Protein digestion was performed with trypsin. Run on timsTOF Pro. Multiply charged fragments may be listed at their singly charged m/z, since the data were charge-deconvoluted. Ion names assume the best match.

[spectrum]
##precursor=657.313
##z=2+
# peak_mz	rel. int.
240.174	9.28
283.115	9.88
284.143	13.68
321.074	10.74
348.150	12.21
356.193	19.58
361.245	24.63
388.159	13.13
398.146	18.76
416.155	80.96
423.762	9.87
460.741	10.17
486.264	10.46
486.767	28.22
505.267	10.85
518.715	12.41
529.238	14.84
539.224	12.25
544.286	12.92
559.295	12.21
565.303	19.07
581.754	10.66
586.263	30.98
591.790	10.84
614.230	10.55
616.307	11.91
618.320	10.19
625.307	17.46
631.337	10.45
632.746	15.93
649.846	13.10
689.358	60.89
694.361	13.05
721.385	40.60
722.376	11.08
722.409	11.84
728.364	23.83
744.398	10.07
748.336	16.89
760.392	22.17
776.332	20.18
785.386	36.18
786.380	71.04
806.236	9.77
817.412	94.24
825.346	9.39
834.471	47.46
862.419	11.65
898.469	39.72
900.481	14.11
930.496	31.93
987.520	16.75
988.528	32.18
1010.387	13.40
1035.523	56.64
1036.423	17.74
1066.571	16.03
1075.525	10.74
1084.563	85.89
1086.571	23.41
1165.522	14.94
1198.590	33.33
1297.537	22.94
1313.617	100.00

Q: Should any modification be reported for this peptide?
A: Yes, the following: oxidation on M8.

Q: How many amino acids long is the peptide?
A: Number of residues: 11.

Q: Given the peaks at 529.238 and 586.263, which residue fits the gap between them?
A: Taking the difference yields 57.025, in agreement with glycine (G), residue mass 57.021.

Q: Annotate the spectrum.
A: 361.25 y3 +TIK | 565.30 y5 +GM[Oxidation] | 728.36 y6 +Y | 785.39 y7 +G | 898.47 y8 +L | 1035.52 y9 +H | 1198.59 y10 +Y | 416.16 b3 +DYH | 529.24 b4 +L | 586.26 b5 +G | 721.39 y7-CH4SO | 834.47 y8-CH4SO | 398.15 b3-H2O | 1036.42 b9-H2O | 518.72 b9-H2O++ | 388.16 a3 | 1313.62 precursor

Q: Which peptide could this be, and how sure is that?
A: DYHLGYGM[Oxidation]TIK
Conf.: very high

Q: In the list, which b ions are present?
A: b3, b4 and b5.

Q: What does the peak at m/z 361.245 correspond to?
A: What appears at m/z 361.245 is y3, namely the last 3 residues (TIK), charge 1+.